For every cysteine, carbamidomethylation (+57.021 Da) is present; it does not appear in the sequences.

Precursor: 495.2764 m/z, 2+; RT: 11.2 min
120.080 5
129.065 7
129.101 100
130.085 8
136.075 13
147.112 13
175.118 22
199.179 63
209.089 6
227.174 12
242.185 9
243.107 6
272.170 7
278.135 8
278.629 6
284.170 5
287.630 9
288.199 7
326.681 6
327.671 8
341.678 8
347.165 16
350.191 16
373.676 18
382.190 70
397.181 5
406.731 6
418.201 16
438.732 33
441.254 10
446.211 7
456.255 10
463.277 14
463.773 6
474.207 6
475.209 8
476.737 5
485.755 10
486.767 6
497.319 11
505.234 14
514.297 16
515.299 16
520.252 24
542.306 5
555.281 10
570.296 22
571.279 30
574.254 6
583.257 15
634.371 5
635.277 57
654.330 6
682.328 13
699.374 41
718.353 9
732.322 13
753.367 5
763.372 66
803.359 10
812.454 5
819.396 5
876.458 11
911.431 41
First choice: LLKDTM[+15.9949]PR (99%)
Chemical formula: C42H76N12O13S | Calculated monoisotopic mass: 988.5376 Da | Error: +0.7 ppm | Bonds covered: 6 of 7 | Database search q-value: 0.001 | Measured neutral mass: 988.538 Da
Peak assignments: y(1) at 175.118 | a(2) at 199.179 | b(2) at 227.174 | y(2) at 272.170 | y(6)-CH4SO++ at 350.191 | y(6)-NH3++ at 373.676 | y(6)++ at 382.190 | y(7)-CH4SO++ at 406.731 | y(7)++ at 438.732 | y(4)-CH4SO at 456.255 | parent-CH4SO++ at 463.277 | y(4) at 520.252 | y(5)-CH4SO at 571.279 | y(5) at 635.277 | y(6)-CH4SO at 699.374 | y(6) at 763.372 | y(7)-CH4SO at 812.454 | y(7) at 876.458

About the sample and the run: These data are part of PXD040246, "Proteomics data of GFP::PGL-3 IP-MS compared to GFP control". This one is from Caenorhabditis elegans. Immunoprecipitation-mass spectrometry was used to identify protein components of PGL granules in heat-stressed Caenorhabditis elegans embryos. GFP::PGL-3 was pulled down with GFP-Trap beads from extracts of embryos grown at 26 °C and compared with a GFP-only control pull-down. Conditions of this sample: material: embryos; treatment: heat stress (26 °C); extract: GFP-Trap immunoprecipitation. Digestion: trypsin. Acquisition details: instrument Orbitrap Exploris 480, fragmentation HCD.